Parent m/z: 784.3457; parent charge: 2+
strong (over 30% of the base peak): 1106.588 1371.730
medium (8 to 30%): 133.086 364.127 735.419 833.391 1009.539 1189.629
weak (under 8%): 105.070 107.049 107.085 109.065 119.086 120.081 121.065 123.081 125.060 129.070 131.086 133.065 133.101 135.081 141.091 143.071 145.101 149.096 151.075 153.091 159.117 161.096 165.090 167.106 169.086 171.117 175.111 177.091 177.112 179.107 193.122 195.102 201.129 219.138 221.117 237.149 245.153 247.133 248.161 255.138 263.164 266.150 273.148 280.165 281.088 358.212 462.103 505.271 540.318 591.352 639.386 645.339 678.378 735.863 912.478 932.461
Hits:
#1 S[Phospho]LT[Phospho]PPSFSPFVTK - almost certain
PTMs: phosphorylation on S1 and phosphorylation on T3; Molecular formula: C67H104N14O25P2; Intensity explained: 43%; From protein: Calcium homeostasis endoplasmic reticulum protein-like (A0A913WXP4); Species: Exaiptasia diaphana; Observed mass: 1566.677 Da
Peak assignments: [(120.081, "immonium F"), (248.161, "y2"), (281.088, "b2"), (364.127, "b3-H3PO4"), (462.103, "b3"), (505.271, "y9++"), (591.352, "y5"), (678.378, "y6"), (912.478, "y8"), (1009.539, "y9"), (1106.588, "y10"), (1189.629, "y11-H3PO4")]

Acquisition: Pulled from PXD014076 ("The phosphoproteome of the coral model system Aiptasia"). Derived from Exaiptasia diaphana. Urea lysis, FASP trypsin/Lys-C digestion, high pH reversed-phase fractionation, TiO2 phosphopeptide enrichment, nanoLC on C18 with Q Exactive HF (DDA) or Orbitrap Fusion Lumos (DIA). Experimental condition: material: whole anemones; extract: TiO2 phosphopeptide enrichment after high pH fractionation. Protease: trypsin. Processing: isotope clusters collapsed and converted to charge 1; other peaks left as measured.